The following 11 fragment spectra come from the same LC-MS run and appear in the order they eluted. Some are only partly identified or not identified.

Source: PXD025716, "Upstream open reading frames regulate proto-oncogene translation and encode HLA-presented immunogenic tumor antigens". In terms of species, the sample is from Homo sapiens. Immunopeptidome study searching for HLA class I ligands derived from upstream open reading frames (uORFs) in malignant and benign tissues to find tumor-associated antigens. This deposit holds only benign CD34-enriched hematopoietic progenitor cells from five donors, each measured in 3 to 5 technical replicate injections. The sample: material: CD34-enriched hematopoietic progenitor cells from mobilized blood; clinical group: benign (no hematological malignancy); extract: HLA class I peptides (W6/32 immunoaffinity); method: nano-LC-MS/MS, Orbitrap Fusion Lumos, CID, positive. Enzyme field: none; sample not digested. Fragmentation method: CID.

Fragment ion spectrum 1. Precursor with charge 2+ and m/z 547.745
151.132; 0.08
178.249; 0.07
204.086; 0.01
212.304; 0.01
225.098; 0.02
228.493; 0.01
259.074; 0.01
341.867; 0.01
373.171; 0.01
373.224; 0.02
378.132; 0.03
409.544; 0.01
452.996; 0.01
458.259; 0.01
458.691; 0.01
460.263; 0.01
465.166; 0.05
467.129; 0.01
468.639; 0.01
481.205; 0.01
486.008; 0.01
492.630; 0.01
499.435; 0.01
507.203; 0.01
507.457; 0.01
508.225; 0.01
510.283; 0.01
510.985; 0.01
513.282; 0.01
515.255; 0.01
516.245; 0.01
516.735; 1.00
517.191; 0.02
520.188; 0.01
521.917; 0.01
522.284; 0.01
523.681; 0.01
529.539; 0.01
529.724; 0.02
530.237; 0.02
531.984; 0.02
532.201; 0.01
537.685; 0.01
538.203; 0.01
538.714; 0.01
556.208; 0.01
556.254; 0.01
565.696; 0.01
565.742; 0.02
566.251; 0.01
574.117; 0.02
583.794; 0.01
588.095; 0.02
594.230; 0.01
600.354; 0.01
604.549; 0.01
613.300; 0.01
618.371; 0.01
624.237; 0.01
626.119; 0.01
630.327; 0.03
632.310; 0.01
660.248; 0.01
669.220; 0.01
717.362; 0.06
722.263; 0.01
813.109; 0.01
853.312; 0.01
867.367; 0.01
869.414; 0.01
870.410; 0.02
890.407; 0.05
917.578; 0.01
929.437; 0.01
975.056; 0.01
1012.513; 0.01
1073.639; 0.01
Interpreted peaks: b3 at 373.224, y3 at 378.132, y4 at 465.166, b5-17 at 613.300, b5 at 630.327, b6 at 717.362, y6 at 722.263, y7 at 853.312, b8 at 929.437
Peptide call: KIMEQSPDM(ox)
How sure: probable

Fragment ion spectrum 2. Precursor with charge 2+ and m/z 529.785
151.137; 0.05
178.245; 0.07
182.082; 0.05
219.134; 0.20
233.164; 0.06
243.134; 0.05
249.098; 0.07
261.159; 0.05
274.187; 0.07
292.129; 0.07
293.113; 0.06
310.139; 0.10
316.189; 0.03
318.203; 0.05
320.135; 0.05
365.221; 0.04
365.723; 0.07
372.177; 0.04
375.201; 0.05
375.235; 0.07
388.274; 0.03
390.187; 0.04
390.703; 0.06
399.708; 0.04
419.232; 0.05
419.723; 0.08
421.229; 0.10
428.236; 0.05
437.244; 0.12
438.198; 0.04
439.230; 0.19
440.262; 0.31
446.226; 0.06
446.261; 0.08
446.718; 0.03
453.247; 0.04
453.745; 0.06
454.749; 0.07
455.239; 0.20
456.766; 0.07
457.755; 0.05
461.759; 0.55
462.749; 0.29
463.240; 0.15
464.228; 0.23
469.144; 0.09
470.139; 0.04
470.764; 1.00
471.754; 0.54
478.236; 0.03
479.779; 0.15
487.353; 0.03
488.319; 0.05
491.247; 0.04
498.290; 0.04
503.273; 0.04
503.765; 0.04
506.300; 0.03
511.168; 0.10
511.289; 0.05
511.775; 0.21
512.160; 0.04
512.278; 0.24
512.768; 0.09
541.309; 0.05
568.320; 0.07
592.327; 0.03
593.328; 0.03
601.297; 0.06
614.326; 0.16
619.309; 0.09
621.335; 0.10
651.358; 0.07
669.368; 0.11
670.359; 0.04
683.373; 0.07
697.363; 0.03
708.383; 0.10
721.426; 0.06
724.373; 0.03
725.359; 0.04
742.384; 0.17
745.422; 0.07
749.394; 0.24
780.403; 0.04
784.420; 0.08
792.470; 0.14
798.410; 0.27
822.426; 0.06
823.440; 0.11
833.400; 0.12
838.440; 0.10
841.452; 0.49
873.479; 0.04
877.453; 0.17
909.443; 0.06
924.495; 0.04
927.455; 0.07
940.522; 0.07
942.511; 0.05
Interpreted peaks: y2 at 219.134, b2-18 at 249.098, b3-18 at 320.135, y4 at 446.261, b8-18^2 at 455.239, y5 at 593.328, b6-18 at 708.383, y6 at 721.426, y7 at 792.470, b7-18 at 822.426, b8-18 at 909.443, b8 at 927.455
Peptide call: EHAKFLNSL
How sure: probable

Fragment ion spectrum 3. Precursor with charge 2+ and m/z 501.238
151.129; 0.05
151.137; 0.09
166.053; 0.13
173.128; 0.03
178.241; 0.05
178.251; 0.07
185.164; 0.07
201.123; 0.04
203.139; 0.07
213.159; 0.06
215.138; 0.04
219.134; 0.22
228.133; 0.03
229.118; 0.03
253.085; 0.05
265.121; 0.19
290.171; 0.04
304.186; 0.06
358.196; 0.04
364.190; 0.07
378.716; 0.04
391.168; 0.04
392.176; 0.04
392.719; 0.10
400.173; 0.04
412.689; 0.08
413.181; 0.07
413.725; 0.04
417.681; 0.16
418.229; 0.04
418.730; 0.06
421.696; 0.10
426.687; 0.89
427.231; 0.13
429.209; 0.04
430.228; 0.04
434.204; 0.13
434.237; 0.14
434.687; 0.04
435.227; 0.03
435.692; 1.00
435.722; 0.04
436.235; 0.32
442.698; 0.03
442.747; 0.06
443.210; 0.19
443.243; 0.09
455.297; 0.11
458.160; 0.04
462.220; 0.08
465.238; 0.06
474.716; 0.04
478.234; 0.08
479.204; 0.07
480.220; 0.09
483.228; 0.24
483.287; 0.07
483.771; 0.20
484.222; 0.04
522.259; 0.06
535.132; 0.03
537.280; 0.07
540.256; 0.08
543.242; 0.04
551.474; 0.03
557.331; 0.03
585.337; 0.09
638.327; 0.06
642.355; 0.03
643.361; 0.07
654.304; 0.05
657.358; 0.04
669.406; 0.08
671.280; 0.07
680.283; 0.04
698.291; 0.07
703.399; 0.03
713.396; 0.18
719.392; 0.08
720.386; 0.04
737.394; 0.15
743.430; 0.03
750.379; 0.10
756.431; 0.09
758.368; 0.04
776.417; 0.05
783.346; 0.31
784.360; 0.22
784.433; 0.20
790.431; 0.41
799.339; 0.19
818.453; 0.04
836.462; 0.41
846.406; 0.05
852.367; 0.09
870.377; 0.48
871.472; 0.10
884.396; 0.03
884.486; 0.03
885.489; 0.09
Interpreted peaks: y2 at 203.139, y3 at 304.186, b7-18^2 at 391.168, b7^2 at 400.173, b8-18^2 at 426.687, y4 at 435.227, b8^2 at 435.692, b4 at 480.220, y5 at 522.259, b6-18 at 680.283, b6 at 698.291, b7 at 799.339, b8-18 at 852.367, b8 at 870.377
Peptide call: NHEVSMTAL
How sure: secure
Probably mixed in: RLSEVQASL, 2+, precursor 501.78. Ions: y2 at 219.134, y3 at 290.171, y4 at 418.229, b5 at 585.337, b6 at 713.396, b7 at 784.433

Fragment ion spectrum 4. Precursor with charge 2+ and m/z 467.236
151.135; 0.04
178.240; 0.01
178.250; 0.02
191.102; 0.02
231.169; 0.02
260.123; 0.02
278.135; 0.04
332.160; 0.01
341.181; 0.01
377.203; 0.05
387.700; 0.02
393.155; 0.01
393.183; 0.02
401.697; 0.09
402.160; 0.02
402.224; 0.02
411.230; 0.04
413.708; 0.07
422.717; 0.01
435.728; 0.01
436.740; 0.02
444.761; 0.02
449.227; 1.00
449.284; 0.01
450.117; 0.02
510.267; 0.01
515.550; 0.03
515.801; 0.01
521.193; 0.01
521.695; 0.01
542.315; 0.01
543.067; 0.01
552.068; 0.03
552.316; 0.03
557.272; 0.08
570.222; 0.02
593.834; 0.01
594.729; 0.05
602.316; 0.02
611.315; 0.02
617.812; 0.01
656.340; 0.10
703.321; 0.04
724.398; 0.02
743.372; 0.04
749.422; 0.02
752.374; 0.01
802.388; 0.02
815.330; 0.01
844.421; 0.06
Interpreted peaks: y2 at 191.102, y3-18 at 260.123, y3 at 278.135, b3 at 332.160, y4 at 377.203, b5 at 557.272, y6 at 602.316, b6 at 656.340, b7 at 743.372, b8 at 844.421
Peptide call: YPAPQVSTA
How sure: secure

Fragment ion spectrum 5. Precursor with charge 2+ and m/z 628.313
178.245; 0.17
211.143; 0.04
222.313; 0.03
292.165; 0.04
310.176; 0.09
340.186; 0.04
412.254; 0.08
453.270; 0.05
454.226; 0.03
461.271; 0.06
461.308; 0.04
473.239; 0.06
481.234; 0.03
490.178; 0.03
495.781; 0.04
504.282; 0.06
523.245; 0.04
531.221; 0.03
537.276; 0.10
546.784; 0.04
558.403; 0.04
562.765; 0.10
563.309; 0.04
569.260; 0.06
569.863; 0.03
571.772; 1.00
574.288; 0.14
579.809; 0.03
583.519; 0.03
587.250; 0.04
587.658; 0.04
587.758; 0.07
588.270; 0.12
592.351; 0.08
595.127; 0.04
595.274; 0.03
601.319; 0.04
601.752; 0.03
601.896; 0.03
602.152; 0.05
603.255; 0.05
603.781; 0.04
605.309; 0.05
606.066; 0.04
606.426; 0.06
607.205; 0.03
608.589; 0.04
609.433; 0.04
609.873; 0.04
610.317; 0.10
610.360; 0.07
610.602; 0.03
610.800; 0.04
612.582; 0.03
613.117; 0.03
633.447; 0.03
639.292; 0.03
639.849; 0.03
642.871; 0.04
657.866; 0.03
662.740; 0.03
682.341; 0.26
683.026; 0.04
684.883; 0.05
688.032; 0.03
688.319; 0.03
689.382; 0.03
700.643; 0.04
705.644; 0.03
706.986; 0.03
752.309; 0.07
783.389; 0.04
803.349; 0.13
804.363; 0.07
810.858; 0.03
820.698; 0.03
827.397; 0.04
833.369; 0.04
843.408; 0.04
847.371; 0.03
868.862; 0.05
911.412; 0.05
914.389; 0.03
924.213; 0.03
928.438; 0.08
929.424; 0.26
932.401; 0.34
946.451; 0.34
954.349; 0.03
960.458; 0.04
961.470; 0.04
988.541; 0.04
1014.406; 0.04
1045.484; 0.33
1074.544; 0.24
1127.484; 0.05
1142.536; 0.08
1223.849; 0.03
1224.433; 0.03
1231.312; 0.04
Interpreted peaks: b2 at 211.143, y2-18 at 292.165, y2 at 310.176, int PIE at 340.186, b4 at 453.270, int PIEN at 454.226, y3 at 473.239, y8^2 at 523.245, y9-18^2 at 562.765, int PIEND at 569.260, y9^2 at 571.772, y4 at 574.288, b6 at 682.341, b7 at 783.389, y6 at 803.349, y7-18 at 914.389, b8-18 at 928.438, b8-17 at 929.424, y7 at 932.401, b8 at 946.451, y8 at 1045.484, b9 at 1074.544, y9 at 1142.536
Peptide call: LPIENDTYKY
How sure: secure

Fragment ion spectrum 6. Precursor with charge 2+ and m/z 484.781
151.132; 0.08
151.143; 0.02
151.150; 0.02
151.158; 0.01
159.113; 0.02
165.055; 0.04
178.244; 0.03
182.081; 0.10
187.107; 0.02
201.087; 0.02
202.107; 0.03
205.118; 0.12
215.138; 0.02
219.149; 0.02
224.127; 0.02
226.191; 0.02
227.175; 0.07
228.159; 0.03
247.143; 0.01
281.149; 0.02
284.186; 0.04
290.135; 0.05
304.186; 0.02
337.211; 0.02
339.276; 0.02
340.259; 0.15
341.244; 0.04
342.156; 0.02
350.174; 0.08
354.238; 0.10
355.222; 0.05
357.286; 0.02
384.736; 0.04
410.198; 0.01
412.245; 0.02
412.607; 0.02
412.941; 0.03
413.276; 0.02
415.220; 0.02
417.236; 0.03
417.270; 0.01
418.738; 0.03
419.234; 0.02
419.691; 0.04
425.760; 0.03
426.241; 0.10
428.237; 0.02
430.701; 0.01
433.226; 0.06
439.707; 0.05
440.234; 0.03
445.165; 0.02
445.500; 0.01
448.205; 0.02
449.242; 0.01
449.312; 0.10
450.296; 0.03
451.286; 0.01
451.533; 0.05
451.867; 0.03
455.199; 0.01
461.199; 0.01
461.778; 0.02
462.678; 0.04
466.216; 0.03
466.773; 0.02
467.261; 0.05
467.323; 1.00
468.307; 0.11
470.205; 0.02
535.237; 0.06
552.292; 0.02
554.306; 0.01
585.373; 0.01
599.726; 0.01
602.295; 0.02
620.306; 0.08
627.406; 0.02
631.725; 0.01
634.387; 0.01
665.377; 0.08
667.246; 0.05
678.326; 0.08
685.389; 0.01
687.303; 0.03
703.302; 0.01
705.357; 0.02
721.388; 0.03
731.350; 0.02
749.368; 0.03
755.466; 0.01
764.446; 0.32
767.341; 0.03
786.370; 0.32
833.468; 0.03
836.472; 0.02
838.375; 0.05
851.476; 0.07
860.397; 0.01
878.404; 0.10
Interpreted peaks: y2-18 at 187.107, y2 at 205.118, y3 at 304.186, b3 at 342.156, b8-18^2 at 417.236, y4 at 417.270, b8^2 at 426.241, b5 at 552.292, y6 at 627.406, b6 at 665.377, b7 at 764.446, b8-18 at 833.468, b8 at 851.476
Peptide call: FGHPLLVSV
How sure: secure

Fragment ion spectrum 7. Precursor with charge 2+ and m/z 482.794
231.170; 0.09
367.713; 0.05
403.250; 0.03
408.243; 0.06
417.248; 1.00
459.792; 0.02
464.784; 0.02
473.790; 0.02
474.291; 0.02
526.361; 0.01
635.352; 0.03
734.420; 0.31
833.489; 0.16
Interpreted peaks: y2 at 231.170, b7^2 at 367.713, b8-18^2 at 408.243, b8^2 at 417.248, prec-18^2 at 473.790, y5 at 526.361, b6 at 635.352, b7 at 734.420, b8 at 833.489
Peptide call: THSLPVVVI
How sure: secure

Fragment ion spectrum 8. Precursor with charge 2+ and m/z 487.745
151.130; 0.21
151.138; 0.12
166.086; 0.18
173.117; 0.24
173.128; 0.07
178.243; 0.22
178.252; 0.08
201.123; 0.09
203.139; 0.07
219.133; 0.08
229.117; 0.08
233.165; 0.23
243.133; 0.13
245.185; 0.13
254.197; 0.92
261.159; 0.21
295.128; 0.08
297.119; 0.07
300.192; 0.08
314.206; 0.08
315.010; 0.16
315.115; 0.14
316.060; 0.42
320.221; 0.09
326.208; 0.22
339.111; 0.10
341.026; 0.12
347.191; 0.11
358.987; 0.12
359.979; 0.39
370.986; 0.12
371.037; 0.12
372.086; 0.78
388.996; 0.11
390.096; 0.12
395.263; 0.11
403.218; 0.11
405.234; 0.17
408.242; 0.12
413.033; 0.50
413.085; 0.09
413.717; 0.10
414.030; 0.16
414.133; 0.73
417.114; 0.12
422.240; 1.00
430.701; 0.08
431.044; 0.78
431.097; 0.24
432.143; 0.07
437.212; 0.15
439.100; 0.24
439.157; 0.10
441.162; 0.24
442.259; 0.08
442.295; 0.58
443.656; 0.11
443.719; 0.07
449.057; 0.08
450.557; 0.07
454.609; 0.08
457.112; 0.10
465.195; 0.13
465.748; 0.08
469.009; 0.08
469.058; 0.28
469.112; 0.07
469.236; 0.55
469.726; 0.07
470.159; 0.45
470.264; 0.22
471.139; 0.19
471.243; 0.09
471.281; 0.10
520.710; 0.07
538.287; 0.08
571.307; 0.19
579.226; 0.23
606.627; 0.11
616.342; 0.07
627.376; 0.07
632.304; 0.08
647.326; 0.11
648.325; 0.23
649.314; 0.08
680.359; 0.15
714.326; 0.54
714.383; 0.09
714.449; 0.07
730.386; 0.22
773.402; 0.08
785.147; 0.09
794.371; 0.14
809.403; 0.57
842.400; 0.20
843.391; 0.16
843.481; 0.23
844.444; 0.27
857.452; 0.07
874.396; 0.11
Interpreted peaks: y1 at 166.086, y2 at 295.128, b5 at 538.287, b7 at 680.359, b8 at 809.403, y8-18 at 843.391
Peptide call: LPTPEAAEF
How sure: probable

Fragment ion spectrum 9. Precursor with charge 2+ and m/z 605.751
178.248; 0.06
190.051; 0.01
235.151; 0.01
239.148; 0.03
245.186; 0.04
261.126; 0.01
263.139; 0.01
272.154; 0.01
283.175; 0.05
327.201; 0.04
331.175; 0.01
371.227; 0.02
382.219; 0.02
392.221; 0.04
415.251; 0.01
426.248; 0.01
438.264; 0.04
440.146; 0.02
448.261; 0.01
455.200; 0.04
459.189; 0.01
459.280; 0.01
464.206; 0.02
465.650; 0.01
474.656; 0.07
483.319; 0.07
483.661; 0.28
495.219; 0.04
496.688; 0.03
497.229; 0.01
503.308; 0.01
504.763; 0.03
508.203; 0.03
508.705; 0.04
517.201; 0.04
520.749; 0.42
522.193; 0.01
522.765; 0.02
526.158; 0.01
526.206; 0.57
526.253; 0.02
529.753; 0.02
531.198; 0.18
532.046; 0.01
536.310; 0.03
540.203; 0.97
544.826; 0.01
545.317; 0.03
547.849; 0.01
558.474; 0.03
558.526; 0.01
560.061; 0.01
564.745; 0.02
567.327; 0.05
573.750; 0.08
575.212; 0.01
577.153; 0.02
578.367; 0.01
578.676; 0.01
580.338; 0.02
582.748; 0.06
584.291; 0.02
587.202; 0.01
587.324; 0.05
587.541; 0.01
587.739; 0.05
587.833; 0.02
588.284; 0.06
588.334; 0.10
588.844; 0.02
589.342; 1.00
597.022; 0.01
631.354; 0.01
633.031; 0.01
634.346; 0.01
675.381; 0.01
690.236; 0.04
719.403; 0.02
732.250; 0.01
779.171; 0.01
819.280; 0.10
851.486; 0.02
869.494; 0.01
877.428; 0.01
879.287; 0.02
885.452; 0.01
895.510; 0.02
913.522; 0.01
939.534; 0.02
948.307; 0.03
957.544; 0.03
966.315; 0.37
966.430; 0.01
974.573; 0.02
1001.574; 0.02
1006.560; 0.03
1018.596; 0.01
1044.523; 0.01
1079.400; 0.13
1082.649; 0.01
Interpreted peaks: y2 at 245.186, y3 at 392.221, prec-64^2 at 573.750, b5 at 575.212, b6 at 690.236, b7 at 819.280, b8-18 at 948.307, b8 at 966.315, b9 at 1079.400
Peptide call: DLCENDEM(ox)IL
How sure: probable

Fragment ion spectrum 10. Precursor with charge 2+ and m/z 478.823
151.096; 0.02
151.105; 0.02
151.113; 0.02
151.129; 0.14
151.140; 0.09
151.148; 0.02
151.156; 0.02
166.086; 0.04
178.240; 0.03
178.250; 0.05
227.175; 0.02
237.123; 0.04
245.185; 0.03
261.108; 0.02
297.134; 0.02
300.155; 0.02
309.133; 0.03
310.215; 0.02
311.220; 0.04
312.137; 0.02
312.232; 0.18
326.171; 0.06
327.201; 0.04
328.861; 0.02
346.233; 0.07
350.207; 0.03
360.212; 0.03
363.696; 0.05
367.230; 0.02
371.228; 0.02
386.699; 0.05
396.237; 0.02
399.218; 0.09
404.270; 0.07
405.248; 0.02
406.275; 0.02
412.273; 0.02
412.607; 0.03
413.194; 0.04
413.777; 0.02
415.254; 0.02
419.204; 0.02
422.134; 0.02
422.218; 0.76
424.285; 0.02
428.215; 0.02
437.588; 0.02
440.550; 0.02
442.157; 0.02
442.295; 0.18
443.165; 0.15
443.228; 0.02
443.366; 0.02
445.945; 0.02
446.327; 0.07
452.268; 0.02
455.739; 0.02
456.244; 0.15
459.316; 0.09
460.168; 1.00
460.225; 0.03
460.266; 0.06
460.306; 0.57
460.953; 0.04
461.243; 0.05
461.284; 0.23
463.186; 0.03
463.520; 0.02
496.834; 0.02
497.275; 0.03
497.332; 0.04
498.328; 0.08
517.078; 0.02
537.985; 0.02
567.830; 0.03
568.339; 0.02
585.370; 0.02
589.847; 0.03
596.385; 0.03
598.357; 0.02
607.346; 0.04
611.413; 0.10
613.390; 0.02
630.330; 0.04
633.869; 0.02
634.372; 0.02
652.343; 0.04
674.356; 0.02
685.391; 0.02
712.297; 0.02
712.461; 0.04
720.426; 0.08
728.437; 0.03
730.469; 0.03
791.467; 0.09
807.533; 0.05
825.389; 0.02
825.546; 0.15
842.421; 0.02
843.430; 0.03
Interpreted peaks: b2 at 227.175, y2 at 245.185, y3 at 346.233, y4 at 459.316, b5 at 498.328, b6 at 611.413, y6-18 at 613.390, b7 at 712.461, y7 at 730.469, b8-18 at 807.533, b8 at 825.546
Peptide call: ILVTALTLL
How sure: outside chance
Alternatives: ILLGTITLI, outside chance; LLSAILTLL, outside chance

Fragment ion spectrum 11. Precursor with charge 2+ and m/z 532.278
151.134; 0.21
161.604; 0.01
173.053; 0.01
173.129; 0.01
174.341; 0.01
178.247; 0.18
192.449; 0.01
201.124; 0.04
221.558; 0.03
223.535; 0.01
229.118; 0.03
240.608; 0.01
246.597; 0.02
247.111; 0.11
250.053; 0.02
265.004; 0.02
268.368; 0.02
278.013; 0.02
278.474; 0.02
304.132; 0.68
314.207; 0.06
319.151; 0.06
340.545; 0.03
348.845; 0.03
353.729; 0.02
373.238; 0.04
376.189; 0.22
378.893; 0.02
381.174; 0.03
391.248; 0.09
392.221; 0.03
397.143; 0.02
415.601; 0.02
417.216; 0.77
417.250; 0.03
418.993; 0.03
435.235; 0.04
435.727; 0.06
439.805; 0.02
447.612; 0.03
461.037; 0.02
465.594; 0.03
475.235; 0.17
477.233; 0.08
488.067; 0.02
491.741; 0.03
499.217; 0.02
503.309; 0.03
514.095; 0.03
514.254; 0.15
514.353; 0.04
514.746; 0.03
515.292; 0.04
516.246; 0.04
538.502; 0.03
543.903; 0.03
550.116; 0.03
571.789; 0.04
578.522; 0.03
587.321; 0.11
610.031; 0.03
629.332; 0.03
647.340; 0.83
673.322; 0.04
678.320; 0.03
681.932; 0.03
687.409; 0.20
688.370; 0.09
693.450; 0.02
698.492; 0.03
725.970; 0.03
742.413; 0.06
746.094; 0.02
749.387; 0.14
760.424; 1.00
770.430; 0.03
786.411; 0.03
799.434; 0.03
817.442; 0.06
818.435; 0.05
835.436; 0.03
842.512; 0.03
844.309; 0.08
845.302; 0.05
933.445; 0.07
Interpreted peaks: a2 at 201.124, b2 at 229.118, y2 at 247.111, y3 at 304.132, b3 at 376.189, y4 at 417.216, b4 at 477.233, b5-18 at 516.246, y6 at 587.321, b6-18 at 629.332, b6 at 647.340, y7 at 688.370, b7-18 at 742.413, b7 at 760.424, b8-18 at 799.434, b8 at 817.442, y8 at 835.436
Peptide call: DIFTGLIGPM
How sure: secure